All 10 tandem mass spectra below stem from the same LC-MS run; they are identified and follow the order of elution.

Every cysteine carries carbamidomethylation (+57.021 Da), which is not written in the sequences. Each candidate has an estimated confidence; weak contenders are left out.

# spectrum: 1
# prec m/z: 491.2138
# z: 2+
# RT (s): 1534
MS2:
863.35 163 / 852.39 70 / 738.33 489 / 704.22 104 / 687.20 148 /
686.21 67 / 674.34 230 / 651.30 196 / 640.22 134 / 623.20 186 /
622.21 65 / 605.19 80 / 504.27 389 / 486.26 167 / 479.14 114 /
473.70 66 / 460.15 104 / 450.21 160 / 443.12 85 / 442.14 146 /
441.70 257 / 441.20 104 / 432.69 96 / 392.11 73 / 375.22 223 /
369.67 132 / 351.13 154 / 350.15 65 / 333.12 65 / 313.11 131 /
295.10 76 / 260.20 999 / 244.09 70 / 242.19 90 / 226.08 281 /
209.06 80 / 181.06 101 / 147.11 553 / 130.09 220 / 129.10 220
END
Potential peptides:
* ENSM(+15.99)EDIK [confident]
Modified residues: oxidation on M4
Molecular formula: C38H64N10O18S
Share of listed intensity explained: 67%
Protein's organism: Homo sapiens
Measured neutral mass: 980.413 Da
Fragment annotation: 129.10 [y1-H2O], 130.09 [y1-NH3], 147.11 [y1], 226.08 [b2-H2O], 242.19 [y2-H2O], 244.09 [b2], 260.20 [y2], 313.11 [b3-H2O], 369.67 [y6^2], 375.22 [y3], 392.11 [internal-M(+15.99)ED], 460.15 [b4-H2O], 479.14 [internal-SM(+15.99)ED], 486.26 [y4-H2O], 504.27 [y4], 651.30 [y5], 674.34 [y6-CH4SO], 704.22 [b6-H2O], 738.33 [y6]

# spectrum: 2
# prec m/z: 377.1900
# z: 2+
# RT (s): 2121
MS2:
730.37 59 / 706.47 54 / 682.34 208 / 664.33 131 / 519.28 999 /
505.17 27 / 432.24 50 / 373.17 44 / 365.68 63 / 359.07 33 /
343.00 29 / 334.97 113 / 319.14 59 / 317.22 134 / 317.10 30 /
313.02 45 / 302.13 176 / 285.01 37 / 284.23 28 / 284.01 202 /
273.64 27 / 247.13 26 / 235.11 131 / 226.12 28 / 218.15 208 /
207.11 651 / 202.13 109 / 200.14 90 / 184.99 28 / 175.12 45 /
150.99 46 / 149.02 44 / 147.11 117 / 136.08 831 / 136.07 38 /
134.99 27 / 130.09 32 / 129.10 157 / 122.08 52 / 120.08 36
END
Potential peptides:
* AYSDVAK [fairly confident]
Modified residues: none
Molecular formula: C33H52N8O12
Share of listed intensity explained: 75%
Measured neutral mass: 752.365 Da
Fragment annotation: 129.10 [y1-H2O], 130.09 [y1-NH3], 136.08 [imm. Y], 147.11 [y1], 200.14 [y2-H2O], 207.11 [a2], 218.15 [y2], 235.11 [b2], 302.13 [internal-SDV], 317.22 [y3], 373.17 [internal-SDVA], 432.24 [y4], 519.28 [y5], 664.33 [y6-H2O], 682.34 [y6]

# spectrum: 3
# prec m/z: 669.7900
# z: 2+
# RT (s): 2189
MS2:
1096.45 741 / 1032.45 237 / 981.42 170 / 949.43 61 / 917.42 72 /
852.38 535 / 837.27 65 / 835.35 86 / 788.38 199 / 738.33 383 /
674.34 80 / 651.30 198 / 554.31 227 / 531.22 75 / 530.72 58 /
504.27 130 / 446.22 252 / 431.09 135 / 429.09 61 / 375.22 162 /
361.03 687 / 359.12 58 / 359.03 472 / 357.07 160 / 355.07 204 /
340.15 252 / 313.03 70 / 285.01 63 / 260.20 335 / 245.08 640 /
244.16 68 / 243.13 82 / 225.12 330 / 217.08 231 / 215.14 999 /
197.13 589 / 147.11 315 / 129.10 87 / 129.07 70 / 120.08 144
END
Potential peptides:
* EIDENSM(+15.99)EDIK [confident]
Modified residues: oxidation on M7
Molecular formula: C53H87N13O25S
Share of listed intensity explained: 65%
Protein's organism: Homo sapiens
Measured neutral mass: 1337.565 Da
Fragment annotation: 129.10 [y1-H2O], 147.11 [y1], 215.14 [a2], 217.08 [internal-DE-CO], 225.12 [b2-H2O], 243.13 [b2], 245.08 [internal-DE], 260.20 [y2], 340.15 [b3-H2O], 359.12 [internal-DEN], 375.22 [y3], 504.27 [y4], 651.30 [y5], 674.34 [y6-CH4SO], 738.33 [y6], 788.38 [y7-CH4SO], 835.35 [y7-NH3], 852.38 [y7], 917.42 [y8-CH4SO], 981.42 [y8], 1032.45 [y9-CH4SO], 1096.45 [y9]

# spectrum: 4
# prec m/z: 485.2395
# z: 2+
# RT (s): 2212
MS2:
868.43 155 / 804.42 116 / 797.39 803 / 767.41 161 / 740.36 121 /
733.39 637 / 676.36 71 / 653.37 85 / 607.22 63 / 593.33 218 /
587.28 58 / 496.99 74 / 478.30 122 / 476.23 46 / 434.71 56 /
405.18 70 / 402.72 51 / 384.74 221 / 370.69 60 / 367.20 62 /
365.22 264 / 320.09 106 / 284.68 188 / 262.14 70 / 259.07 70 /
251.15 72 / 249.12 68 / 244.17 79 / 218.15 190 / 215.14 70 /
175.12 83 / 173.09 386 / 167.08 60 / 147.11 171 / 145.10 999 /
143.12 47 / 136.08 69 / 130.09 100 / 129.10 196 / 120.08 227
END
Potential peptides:
* TAGM(+15.99)DIFAK [confident]
Modified residues: oxidation on M4
Molecular formula: C42H68N10O14S
Share of listed intensity explained: 74%
Protein's organism: Homo sapiens
Measured neutral mass: 968.464 Da
Fragment annotation: 120.08 [imm. F], 129.10 [y1-H2O], 130.09 [y1-NH3], 145.10 [a2], 147.11 [y1], 173.09 [b2], 218.15 [y2], 320.09 [internal-GM(+15.99)D], 365.22 [y3], 370.69 [y6^2], 402.72 [y8-CH4SO^2], 434.71 [y8^2], 476.23 [parent-H2O^2], 478.30 [y4], 593.33 [y5], 733.39 [y7-CH4SO], 740.36 [y6], 797.39 [y7], 804.42 [y8-CH4SO], 868.43 [y8]

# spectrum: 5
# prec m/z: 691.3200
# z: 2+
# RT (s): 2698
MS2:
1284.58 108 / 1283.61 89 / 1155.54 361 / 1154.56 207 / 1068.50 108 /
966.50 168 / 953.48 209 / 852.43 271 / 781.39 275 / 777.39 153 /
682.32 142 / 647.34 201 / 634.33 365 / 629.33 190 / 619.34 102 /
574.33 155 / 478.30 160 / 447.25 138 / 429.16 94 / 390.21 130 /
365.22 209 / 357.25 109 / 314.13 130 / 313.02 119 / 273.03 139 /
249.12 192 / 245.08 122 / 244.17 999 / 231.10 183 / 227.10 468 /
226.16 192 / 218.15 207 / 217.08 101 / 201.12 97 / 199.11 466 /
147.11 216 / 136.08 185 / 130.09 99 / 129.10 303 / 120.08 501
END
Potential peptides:
* PESN(+0.98)TAGMDIFAK [confident]
Modified residues: deamidation on N4
Molecular formula: C59H92N14O22S
Share of listed intensity explained: 52%
Protein's organism: Homo sapiens
Measured neutral mass: 1380.625 Da
Fragment annotation: 120.08 [imm. F], 129.10 [y1-H2O], 130.09 [y1-NH3], 147.11 [y1], 199.11 [a2], 201.12 [y2-NH3], 217.08 [internal-ES], 218.15 [y2], 227.10 [b2], 314.13 [b3], 365.22 [y3], 429.16 [b4], 478.30 [y4], 682.32 [parent-H2O^2], 781.39 [y7], 852.43 [y8], 953.48 [y9], 1068.50 [y10], 1155.54 [y11], 1284.58 [y12]

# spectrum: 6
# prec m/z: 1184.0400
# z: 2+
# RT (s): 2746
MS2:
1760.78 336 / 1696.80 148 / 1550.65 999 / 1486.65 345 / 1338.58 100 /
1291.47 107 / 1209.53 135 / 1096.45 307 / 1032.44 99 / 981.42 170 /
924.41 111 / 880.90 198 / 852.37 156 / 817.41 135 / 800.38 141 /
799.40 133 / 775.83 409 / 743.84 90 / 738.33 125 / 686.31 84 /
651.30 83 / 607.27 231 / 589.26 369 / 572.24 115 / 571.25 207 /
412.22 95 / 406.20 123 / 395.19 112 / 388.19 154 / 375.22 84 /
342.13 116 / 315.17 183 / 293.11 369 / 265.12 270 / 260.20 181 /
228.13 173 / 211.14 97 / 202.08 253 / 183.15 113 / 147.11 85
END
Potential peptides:
* EYLNSPLPDEIDENSM(+15.99)EDIK [fairly confident]
Modified residues: oxidation on M16
Molecular formula: C100H155N23O41S
Share of listed intensity explained: 93%
Protein's organism: Homo sapiens
Measured neutral mass: 2366.065 Da
Fragment annotation: 147.11 [y1], 183.15 [internal-PL-CO], 202.08 [internal-NS], 211.14 [internal-PL], 228.13 [internal-LN], 260.20 [y2], 265.12 [a2], 293.11 [b2], 315.17 [internal-LNS], 342.13 [internal-PDE], 375.22 [y3], 388.19 [b3-H2O], 406.20 [b3], 412.22 [internal-LNSP], 589.26 [b5-H2O], 607.27 [b5], 651.30 [y5], 686.31 [b6-H2O], 738.33 [y6], 743.84 [y13-CH4SO^2], 775.83 [y13^2], 799.40 [b7-H2O], 800.38 [b7-NH3], 817.41 [b7], 852.37 [y7], 880.90 [y15^2], 924.41 [y16^2], 981.42 [y8], 1032.44 [y9-CH4SO], 1096.45 [y9], 1209.53 [y10], 1338.58 [y11], 1486.65 [y13-CH4SO], 1550.65 [y13], 1696.80 [y15-CH4SO], 1760.78 [y15]

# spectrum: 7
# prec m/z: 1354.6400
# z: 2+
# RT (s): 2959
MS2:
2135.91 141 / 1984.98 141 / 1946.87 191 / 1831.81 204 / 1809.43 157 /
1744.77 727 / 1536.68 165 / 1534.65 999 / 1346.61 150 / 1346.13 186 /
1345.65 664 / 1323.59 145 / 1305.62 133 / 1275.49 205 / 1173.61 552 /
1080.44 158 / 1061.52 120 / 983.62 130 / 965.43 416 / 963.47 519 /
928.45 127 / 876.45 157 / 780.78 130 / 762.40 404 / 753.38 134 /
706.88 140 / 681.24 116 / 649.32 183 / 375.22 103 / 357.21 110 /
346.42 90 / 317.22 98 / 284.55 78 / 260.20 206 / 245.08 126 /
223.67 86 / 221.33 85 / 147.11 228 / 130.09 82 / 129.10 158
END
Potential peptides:
* KLDEYLNSPLPDEIDENSMEDIK isolated at M+1 [fairly confident]
Modified residues: none
Molecular formula: C116H183N27O45S
Share of listed intensity explained: 60%
Protein's organism: Homo sapiens
Measured neutral mass: 2707.265 Da (M+1 peak)
Fragment annotation: 129.10 [y1-H2O], 130.09 [y1-NH3], 147.11 [y1], 245.08 [internal-DE], 260.20 [y2], 357.21 [b3], 375.22 [y3], 649.32 [b5], 762.40 [b6], 876.45 [b7], 963.47 [b8], 965.43 [y8], 1080.44 [y9], 1173.61 [b10], 1534.65 [y13], 1744.77 [y15], 1831.81 [y16]

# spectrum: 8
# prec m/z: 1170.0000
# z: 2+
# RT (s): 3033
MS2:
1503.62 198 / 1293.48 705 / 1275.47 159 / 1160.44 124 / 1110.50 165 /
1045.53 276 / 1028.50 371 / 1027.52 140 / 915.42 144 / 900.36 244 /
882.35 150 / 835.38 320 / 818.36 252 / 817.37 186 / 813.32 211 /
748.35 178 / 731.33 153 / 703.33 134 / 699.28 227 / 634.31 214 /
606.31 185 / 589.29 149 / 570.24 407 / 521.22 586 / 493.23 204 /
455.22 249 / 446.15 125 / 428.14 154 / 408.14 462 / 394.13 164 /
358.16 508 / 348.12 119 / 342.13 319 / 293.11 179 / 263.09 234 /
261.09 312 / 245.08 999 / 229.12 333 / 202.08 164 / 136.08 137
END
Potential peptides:
* LDEYLNSPLPDEIDENSMED isolated at M+1 [fairly confident]
Modified residues: none
Molecular formula: C98H148N22O42S
Share of listed intensity explained: 87%
Protein's organism: Homo sapiens
Measured neutral mass: 2337.985 Da (M+1 peak)
Fragment annotation: 136.08 [imm. Y], 202.08 [internal-NS], 229.12 [b2], 245.08 [y2-H2O], 261.09 [internal-ME], 263.09 [y2], 293.11 [internal-EY], 342.13 [internal-PDE], 348.12 [internal-SME], 358.16 [b3], 394.13 [y3], 408.14 [internal-DEY], 446.15 [internal-DENS], 455.22 [internal-LPDE], 493.23 [a4], 521.22 [b4], 570.24 [internal-PDEID], 606.31 [a5], 634.31 [b5], 699.28 [internal-PDEIDE], 731.33 [b6-NH3], 748.35 [b6], 817.37 [b7-H2O], 818.36 [b7-NH3], 835.38 [b7], 915.42 [b8-NH3], 1027.52 [b9-H2O], 1028.50 [b9-NH3], 1045.53 [b9], 1275.47 [y11-H2O], 1293.48 [y11], 1503.62 [y13]

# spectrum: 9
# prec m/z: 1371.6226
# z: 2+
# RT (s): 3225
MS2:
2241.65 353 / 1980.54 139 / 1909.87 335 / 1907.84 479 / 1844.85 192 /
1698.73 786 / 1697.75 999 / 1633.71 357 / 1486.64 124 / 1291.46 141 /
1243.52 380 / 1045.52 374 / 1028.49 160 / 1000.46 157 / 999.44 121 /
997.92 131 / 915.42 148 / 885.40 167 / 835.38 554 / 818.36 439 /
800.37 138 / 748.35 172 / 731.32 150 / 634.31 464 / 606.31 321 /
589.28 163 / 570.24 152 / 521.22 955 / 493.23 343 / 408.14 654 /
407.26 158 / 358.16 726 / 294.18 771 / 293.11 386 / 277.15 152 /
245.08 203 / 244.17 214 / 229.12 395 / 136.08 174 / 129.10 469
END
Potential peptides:
* LDEYLNSPLPDEIDENSM(+15.99)EDIKF [confident]
Modified residues: oxidation on M18
Molecular formula: C119H180N26O46S
Share of listed intensity explained: 66%
Protein's organism: Homo sapiens
Measured neutral mass: 2741.231 Da
Fragment annotation: 136.08 [imm. Y], 229.12 [b2], 245.08 [internal-DE], 277.15 [y2-NH3], 293.11 [internal-EY], 294.18 [y2], 358.16 [b3], 407.26 [y3], 408.14 [internal-DEY], 493.23 [a4], 521.22 [b4], 570.24 [internal-PDEID], 606.31 [a5], 634.31 [b5], 731.32 [b6-NH3], 748.35 [b6], 818.36 [b7-NH3], 835.38 [b7], 885.40 [y7], 915.42 [b8-NH3], 999.44 [y8], 1028.49 [b9-NH3], 1045.52 [b9], 1243.52 [y10], 1907.84 [y16]

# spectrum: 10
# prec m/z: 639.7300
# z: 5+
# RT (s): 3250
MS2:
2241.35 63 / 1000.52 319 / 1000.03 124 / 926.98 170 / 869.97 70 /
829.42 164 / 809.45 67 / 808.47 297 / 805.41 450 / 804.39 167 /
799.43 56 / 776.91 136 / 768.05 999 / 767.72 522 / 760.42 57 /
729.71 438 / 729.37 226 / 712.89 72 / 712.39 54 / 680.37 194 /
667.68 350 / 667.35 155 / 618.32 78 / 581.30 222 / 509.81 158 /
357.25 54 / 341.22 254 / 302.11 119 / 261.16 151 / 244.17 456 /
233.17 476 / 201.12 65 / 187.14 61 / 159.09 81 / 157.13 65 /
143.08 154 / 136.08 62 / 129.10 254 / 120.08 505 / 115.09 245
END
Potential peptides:
* (+43.01)-DPPSAKAAIDWFDGKEFSGNPIKVSFATR [fairly confident]
Modified residues: carbamylation on the N-terminus
Molecular formula: C145H216N38O44
Share of listed intensity explained: 69%
Protein's organism: Homo sapiens
Measured neutral mass: 3193.614 Da
Fragment annotation: 115.09 [internal-AA-CO], 120.08 [imm. F], 143.08 [internal-AA], 159.09 [imm. W], 302.11 [internal-DW], 509.81 [y9^2], 581.30 [y5], 618.32 [y17^3], 667.35 [y18^3], 667.68 [y18^3 isotope], 680.37 [y6], 712.39 [y13^2], 712.89 [y13^2 isotope], 729.37 [y19^3], 729.71 [y19^3 isotope], 767.72 [y20^3], 768.05 [y20^3 isotope], 776.91 [y14^2], 805.41 [y21^3], 808.47 [y7], 926.98 [y17^2], 1000.52 [y18^2]

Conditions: Sampled organism(s): Homo sapiens. The spectra were recorded with HCD fragmentation.